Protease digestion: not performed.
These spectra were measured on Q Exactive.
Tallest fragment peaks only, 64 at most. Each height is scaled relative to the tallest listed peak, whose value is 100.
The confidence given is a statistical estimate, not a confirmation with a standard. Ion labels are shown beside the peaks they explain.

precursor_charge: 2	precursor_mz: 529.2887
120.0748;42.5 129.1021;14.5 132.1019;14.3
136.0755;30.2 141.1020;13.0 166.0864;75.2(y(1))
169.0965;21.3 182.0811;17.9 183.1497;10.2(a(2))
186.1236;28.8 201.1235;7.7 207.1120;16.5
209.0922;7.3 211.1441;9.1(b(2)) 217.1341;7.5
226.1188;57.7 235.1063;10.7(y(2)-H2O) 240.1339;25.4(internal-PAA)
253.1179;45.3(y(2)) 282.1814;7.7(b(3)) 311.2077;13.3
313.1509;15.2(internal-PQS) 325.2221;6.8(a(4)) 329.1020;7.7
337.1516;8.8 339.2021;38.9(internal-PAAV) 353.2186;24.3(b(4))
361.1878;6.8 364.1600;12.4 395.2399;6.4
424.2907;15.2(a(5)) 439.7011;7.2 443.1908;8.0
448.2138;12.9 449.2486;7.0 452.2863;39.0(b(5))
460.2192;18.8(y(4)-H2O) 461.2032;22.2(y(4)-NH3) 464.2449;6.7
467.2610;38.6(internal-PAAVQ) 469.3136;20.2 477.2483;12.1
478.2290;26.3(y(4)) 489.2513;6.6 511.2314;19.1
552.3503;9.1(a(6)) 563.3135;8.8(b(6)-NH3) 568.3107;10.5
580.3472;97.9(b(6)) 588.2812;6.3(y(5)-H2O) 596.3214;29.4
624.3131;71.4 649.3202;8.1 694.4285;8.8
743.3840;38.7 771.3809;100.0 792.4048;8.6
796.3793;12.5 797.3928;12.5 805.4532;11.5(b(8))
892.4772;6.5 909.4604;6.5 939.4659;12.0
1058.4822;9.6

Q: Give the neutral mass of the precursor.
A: Result 1056.563 Da; calc: (m/z − 1.00728) × 2.

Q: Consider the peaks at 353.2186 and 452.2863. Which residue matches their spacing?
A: The distance between the peaks is 99.0677, which fits the residue mass of valine (V), 99.0684.

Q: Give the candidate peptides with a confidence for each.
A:
- LPAAVQPQSF (near certain, 99%)

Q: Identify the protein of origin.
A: Nucleus accumbens-associated protein 1 (NACC1, Q96RE7), residues 69 to 78.